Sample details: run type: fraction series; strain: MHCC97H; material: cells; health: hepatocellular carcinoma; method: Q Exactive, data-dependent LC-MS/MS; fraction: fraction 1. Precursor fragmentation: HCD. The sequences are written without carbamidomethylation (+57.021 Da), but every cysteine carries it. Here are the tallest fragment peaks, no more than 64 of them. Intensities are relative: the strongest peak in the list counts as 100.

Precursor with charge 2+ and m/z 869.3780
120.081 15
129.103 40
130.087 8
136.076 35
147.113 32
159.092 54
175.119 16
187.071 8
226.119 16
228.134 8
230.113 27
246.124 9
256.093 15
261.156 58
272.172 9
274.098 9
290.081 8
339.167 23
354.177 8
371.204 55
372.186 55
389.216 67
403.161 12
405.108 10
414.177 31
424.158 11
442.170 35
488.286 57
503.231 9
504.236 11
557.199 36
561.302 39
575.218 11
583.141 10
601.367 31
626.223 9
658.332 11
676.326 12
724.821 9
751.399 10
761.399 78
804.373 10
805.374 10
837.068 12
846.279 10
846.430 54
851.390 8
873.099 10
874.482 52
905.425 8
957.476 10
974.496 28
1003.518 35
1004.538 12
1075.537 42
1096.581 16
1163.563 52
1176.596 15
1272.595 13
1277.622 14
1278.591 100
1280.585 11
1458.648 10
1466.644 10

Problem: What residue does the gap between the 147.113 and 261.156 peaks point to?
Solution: With a residue mass of 114.043, asparagine (N) matches the gap of 114.043.

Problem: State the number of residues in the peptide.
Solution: 14 residues.

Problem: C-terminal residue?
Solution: Lysine, i.e. K.

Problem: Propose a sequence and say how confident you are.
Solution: EGSWDCELCLVQNK
Confidence in the match: 99%

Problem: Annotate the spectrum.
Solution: 129.10 = y1-H2O, 130.09 = y1-NH3, 147.11 = y1, 159.09 = imm. W, 187.07 = b2, 228.13 = internal VQ, 256.09 = b3-H2O, 261.16 = y2, 290.08 = internal CE, 371.20 = y3-H2O, 372.19 = y3-NH3, 389.22 = y3, 405.11 = internal DCE, 442.17 = b4-H2O, 488.29 = y4, 557.20 = b5-H2O, 575.22 = b5, 601.37 = y5, 761.40 = y6, 846.28 = b7-H2O, 874.48 = y7, 1003.52 = y8, 1163.56 = y9, 1278.59 = y10

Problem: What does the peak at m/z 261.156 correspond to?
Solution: m/z 261.156 is due to y2, that is, the last 2 residues (NK), charge 1+.

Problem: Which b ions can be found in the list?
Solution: b2 and b5.